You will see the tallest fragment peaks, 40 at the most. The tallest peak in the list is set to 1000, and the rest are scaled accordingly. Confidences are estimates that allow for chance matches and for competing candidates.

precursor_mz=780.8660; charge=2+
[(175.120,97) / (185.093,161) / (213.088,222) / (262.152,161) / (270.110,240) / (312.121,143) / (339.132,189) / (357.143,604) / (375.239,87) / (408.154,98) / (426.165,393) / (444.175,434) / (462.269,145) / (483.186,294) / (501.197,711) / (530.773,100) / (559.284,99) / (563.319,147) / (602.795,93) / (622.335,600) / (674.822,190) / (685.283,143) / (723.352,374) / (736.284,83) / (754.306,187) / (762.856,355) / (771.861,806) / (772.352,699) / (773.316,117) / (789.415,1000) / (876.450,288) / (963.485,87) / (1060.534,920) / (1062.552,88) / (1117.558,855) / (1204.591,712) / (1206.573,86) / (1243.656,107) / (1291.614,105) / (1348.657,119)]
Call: DPGSSGPSSPETSLSR
Probability: 99%
Other possibilities: nothing close
PTMs: none | Formula: C62H101N19O28 | Precursor mass error: +7.1 ppm | Matched intensity: 86% | From protein: SHC-transforming protein 4 (SHC4, Q6S5L8) | Location: 124-139
Fragment assignments: 789.415 = y7; 1060.534 = y10; 1117.558 = y11; 771.861 = precursor-H2O++; 1204.591 = y12; 501.197 = b6; 772.352 = precursor-NH3++; 357.143 = b4; 444.175 = b5; 426.165 = b5-H2O; 723.352 = y15++; 483.186 = b6-H2O; 876.450 = y8; 270.110 = b3; 213.088 = b2; 674.822 = y14++; 339.132 = b4-H2O; 754.306 = b9-H2O; 262.152 = y2; 185.093 = a2; 563.319 = y5; 462.269 = y4; 685.283 = b8; 1348.657 = y14; 1291.614 = y13; 530.773 = y10++; 559.284 = y11++; 175.120 = y1; 602.795 = y12++; 375.239 = y3; 963.485 = y9

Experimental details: Sample origin: Homo sapiens. Protease for the digest: trypsin. The fragmentation method was HCD.